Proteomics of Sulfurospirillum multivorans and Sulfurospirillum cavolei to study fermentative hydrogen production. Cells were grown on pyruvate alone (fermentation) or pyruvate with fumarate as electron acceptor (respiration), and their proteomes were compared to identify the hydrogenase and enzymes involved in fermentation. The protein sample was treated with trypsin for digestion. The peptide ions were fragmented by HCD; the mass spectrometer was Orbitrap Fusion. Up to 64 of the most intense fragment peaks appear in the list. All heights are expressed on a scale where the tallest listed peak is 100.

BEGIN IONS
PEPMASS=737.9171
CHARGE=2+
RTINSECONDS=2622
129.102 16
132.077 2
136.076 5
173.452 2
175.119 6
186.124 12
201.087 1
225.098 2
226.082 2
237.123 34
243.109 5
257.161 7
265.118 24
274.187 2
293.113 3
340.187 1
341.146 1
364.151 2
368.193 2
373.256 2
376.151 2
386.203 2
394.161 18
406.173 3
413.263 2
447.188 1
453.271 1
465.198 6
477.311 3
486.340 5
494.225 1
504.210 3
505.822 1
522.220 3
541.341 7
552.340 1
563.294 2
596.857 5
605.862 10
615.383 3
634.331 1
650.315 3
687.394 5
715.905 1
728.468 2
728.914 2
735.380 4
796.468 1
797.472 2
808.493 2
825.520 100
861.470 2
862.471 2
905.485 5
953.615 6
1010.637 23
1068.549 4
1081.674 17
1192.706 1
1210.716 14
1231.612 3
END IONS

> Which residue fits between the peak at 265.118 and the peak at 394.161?
They sit 129.043 apart, and that matches glutamate (E) (residue mass 129.043).

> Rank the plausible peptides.
1) TYEAGKPIELVVR (99%)

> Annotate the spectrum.
175.119 is y1 | 274.187 is y2 | 373.256 is y3 | 486.340 is y4 | 615.383 is y5 | 728.468 is y6 | 825.520 is y7 | 413.263 is y7^2+ | 953.615 is y8 | 477.311 is y8^2+ | 1010.637 is y9 | 505.822 is y9^2+ | 1081.674 is y10 | 541.341 is y10^2+ | 1210.716 is y11 | 605.862 is y11^2+ | 687.394 is y12^2+ | 265.118 is b2 | 394.161 is b3 | 465.198 is b4 | 522.220 is b5 | 650.315 is b6 | 257.161 is y2-NH3 | 808.493 is y7-NH3 | 1192.706 is y11-H2O | 596.857 is y11-H2O^2+ | 376.151 is b3-H2O | 447.188 is b4-H2O | 504.210 is b5-H2O | 237.123 is a2 | 494.225 is a5 | 728.914 is prec-H2O^2+ | 186.124 is internal GK | 201.087 is internal EA | 293.113 is internal YE | 340.187 is internal PIE | 364.151 is internal YEA | 386.203 is internal EAGK | 453.271 is internal PIEL | 552.340 is internal PIELV | 136.076 is imm Y

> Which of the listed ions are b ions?
b2, b3, b4, b5 and b6.

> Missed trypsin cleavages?
None present.